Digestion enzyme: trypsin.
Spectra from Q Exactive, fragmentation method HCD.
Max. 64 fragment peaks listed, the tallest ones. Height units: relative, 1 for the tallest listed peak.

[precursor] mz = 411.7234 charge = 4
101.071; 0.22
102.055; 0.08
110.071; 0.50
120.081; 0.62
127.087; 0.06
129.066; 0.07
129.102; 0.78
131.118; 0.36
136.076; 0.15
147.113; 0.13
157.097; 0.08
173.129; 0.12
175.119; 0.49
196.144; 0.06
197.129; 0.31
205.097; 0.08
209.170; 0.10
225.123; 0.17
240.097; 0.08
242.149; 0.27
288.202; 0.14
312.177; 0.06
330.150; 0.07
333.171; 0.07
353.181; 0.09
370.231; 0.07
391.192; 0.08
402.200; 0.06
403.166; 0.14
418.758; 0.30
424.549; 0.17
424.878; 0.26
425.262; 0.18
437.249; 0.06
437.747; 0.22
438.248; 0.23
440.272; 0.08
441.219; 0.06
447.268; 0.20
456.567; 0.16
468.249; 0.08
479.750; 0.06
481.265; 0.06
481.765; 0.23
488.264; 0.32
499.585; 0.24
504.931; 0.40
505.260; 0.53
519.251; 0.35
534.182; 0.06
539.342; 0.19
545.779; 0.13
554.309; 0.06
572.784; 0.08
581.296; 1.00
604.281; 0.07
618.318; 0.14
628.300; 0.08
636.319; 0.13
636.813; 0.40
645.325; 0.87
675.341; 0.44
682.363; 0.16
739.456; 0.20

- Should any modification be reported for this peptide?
  None.

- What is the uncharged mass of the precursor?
  The value is 1642.864 Da, the product of (m/z − 1.00728) and 4.

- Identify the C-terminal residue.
  Arginine, symbol R.

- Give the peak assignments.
  y1 +R: 175.119
y2 +I: 288.202
y3 +H: 425.262
y4 +E: 554.309
y5 +Q: 682.363
y7^2+ +RH: 488.264
y8^2+ +D: 545.779
y9^2+ +A: 581.296
y10^2+ +Q: 645.325
y11^3+ +L: 468.249
b2 +LQ: 242.149
b8^2+: 481.765
y5-NH3^2+: 333.171
y7-NH3^2+: 479.750
y9-NH3^2+: 572.784
y10-H2O^2+: 636.319
y10-NH3^2+: 636.813
b2-NH3: 225.123
immonium Q: 101.071
immonium E: 102.055
immonium H: 110.071

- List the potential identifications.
  * LQLQADRHQEHIR: 99%

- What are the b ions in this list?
  b2 and b8.